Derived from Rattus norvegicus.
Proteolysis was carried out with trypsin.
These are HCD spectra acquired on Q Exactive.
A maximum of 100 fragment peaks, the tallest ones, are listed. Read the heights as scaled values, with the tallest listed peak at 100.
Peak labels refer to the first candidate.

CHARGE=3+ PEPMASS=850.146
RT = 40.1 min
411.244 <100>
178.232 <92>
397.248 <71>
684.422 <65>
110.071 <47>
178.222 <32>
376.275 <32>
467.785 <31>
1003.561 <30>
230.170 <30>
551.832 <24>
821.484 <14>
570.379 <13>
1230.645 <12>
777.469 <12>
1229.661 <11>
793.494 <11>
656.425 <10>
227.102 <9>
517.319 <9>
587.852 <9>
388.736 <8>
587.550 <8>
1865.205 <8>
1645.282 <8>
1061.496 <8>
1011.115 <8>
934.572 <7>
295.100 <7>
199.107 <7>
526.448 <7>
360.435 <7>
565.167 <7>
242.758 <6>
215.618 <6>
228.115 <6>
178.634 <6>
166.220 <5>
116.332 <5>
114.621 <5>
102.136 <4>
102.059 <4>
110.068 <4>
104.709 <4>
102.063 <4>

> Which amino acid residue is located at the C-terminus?
Lysine [K].

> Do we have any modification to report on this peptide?
Yes, it carries a TMT 6/10/11-plex tag on the N-terminus and a TMT 6/10/11-plex tag on K19.

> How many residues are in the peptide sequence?
Its length is 19 residues.

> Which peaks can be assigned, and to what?
376.275 y1
777.469 y5
1003.561 y7
1229.661 y9
570.379 b3
684.422 b4
821.484 b5
411.244 b5(2+)
934.572 b6
467.785 b6(2+)
517.319 b7(2+)
551.832 b8-18(2+)
587.852 b9-17(2+)
656.425 a4
199.107 internal-PE-28
227.102 internal-PE
110.071 H immonium
230.170 cleaved tag

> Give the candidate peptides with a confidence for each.
(+229.16)-IINNHLVSAQPEPESNSLK(+229.16)
Certainty: confident

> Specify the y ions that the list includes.
y1, y5, y7 and y9.